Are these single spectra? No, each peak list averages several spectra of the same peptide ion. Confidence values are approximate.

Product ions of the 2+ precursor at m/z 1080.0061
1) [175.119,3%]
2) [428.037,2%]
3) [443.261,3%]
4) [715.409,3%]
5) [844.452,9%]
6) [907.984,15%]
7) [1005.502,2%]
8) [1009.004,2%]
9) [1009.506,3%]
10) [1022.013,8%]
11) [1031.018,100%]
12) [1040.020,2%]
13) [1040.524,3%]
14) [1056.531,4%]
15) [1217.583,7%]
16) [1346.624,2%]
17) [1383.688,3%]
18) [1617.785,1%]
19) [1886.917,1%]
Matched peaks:
175.12: y(1)
1005.50: b(9)
1217.58: b(11)
1346.62: b(12)
1617.79: b(15)
715.41: y(7)-H3PO4
844.45: y(8)-H3PO4
1056.53: y(10)-H3PO4
907.98: y(17)-H3PO4 2+
1886.92: b(18)-H3PO4
1031.02: parent-H3PO4 2+
Sequence: MDSTLISTRPDEGTLSLS[Phospho]R
Estimated probability: 0.40
Next best: MDSTLISTRPDEGTLS[Phospho]LSR (0.40); MDSTLISTRPDEGT[Phospho]LSLSR (0.05)
Protein match: Shikimate transporter (shiA, P76350) | Taxon: Escherichia coli

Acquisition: Material from Escherichia coli was analysed. Acquired with HCD fragmentation.